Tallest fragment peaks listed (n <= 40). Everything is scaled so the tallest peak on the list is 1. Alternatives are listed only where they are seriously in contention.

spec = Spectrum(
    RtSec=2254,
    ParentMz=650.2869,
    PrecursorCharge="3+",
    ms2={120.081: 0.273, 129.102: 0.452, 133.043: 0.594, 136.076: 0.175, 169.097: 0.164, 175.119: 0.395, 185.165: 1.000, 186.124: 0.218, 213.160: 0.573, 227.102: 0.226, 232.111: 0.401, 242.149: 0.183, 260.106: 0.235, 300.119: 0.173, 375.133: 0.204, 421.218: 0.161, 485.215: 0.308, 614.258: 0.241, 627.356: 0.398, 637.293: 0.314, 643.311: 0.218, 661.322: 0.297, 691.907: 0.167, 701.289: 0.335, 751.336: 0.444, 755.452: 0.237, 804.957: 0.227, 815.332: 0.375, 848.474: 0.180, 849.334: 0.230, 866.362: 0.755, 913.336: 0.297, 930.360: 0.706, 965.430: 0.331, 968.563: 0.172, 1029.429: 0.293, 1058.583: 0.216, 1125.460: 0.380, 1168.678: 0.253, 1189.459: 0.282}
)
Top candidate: VLESTMVC(+57.02)VDNSEYM(+15.99)R
Match confidence: 0.99
Modified residues: carbamidomethylation on C8 and oxidation on M15
Mass error: +0.6 ppm
Share of listed intensity explained: 71%
Bonds covered: 10 of 15
Identified fragments:
133.043 → imm(C(cam))
136.076 → imm(Y)
175.119 → y1
185.165 → a2
213.160 → b2
232.111 → VC(+57.02)-CO internal
260.106 → VC(+57.02) internal
375.133 → C(+57.02)VD internal
421.218 → y3-CH4SO
485.215 → y3
614.258 → y4
637.293 → y5-CH4SO
643.311 → b6-H2O
661.322 → b6
701.289 → y5
751.336 → y6-CH4SO
815.332 → y6
866.362 → y7-CH4SO
913.336 → y7-NH3
930.360 → y7
965.430 → y8-CH4SO
1029.429 → y8
1125.460 → y9-CH4SO
1189.459 → y9

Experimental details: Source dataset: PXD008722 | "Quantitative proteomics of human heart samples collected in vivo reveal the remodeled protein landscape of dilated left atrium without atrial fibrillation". Biological source: Homo sapiens. Recorded for this sample: material: right atrium biopsy; clinical group: mitral valve regurgitation; fraction: 11. The protease here was trypsin. Spectra from Q Exactive, fragmentation method HCD.